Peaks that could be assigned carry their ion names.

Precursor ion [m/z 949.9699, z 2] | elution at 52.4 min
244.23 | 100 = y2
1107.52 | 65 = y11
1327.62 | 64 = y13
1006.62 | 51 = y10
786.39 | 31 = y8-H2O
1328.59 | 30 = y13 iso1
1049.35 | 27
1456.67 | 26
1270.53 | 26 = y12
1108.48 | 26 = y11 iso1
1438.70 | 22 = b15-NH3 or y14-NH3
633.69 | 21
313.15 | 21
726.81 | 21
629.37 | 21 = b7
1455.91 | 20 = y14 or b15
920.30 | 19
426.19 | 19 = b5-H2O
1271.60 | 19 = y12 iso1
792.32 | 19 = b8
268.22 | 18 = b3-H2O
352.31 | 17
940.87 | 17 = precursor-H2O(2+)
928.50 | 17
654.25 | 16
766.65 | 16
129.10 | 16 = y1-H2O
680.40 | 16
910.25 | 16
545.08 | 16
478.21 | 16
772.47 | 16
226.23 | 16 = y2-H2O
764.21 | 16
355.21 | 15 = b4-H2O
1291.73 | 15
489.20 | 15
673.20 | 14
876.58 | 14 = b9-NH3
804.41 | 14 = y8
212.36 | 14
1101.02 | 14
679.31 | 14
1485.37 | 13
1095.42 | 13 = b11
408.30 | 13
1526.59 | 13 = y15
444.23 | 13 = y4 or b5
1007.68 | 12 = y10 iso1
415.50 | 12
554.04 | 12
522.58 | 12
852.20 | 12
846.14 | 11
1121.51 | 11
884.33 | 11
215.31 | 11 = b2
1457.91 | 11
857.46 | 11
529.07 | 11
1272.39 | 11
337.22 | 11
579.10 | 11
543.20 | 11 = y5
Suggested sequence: LTASAQGYTSDSSSVTVPK, very high, 99%
Calculated monoisotopic mass: 1897.9269 Da | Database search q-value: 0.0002 | Protein: Carboxypeptidase D isoform X1 (cpda, A0ACD6B5H7) | Protein's organism: Danio rerio | Measured neutral mass: 1897.925 Da | Order taken from the database: L1-T2, A3-S4, A5-Q6, S10-D11, V15-V17, P18-K19

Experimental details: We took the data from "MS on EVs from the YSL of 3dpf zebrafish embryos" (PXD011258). The material is from Danio rerio. Experimental condition: material: extracellular vesicles. Proteolytic enzyme: trypsin. Spectra were acquired by HCD fragmentation; the instrument was LTQ Orbitrap. Fragment tolerance: 0.5 m/z.